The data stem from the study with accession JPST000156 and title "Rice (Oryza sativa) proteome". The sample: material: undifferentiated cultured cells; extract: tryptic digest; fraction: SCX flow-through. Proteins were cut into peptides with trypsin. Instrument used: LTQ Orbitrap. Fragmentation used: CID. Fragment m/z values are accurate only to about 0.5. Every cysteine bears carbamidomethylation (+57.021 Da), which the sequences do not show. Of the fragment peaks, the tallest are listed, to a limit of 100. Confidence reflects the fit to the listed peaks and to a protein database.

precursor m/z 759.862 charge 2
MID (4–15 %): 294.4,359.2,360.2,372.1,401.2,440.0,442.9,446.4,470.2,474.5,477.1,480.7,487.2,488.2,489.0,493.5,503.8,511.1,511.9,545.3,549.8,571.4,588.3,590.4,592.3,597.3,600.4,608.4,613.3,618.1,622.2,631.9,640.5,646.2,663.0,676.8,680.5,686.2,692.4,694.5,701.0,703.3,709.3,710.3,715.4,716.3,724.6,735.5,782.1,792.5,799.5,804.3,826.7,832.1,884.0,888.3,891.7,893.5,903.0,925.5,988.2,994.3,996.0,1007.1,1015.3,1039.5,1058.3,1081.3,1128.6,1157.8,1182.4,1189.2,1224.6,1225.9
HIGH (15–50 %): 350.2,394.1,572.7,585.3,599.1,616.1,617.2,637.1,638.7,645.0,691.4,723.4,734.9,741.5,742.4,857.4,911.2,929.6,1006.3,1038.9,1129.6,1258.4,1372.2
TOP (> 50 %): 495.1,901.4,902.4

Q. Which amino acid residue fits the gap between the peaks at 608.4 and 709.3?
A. The peaks are 100.9 apart, matching threonine (T) with residue mass 101.0.

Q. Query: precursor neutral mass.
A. (m/z − 1.00728) × 2 = 1517.709 Da.

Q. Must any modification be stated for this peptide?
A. No.

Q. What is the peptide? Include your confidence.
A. ELFAEYGTITSCK
How sure: 99%
Next best: none in contention

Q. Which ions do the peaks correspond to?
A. 372.1: b3-H2O, 394.1: y3, 477.1: y4-H2O, 495.1: y4, 590.4: b5 or y5-H2O, 608.4: y5, 638.7: y11²⁺, 709.3: y6, 710.3: y6 M+1, 911.2: b8, 929.6: y8, 1006.3: b9-H2O, 1007.1: b9-H2O M+1, 1058.3: y9, 1129.6: y10, 1258.4: y11-H2O

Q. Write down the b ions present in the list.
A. b8.